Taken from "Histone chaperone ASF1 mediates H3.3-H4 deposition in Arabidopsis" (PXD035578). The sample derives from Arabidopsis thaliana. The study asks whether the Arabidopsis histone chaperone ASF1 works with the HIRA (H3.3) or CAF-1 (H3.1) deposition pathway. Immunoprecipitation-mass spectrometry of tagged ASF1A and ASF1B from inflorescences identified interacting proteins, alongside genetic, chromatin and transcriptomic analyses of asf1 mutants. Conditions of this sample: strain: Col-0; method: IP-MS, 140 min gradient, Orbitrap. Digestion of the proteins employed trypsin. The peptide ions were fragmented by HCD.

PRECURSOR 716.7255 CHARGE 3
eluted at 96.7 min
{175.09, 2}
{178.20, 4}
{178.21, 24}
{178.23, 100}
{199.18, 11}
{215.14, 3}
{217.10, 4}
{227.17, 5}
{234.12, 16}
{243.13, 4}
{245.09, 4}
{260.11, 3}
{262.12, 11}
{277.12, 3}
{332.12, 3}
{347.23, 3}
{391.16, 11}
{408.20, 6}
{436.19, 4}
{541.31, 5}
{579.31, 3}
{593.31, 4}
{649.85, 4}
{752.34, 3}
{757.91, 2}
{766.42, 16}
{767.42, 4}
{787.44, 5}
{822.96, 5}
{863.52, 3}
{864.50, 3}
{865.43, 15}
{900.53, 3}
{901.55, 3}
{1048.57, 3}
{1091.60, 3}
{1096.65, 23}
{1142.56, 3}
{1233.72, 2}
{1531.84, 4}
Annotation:
- 347.23: y3
- 541.31: y5
- 787.44: y7
- 900.53: y8
- 1096.65: y10
- 1233.72: y11
- 1531.84: y14
- 766.42: y14²⁺
- 822.96: y15²⁺
- 262.12: b2
- 391.16: b3
- 757.91: y14-NH3²⁺
- 245.09: b2-NH3
- 234.12: a2
- 436.19: int(PSNH)
Rank 1: NFEILPSNHPVLFVGHLSK (very strong, 99%)
Modified residues: none | Molecular formula: C101H154N26O26 | Theoretical neutral mass: 2147.1528 Da | Precursor mass error: +0.9 ppm | Explained intensity: 34% | Order taken from the database: N1-F2, P6-N8, P10-V11, F13-V14, G15-H16, L17-K19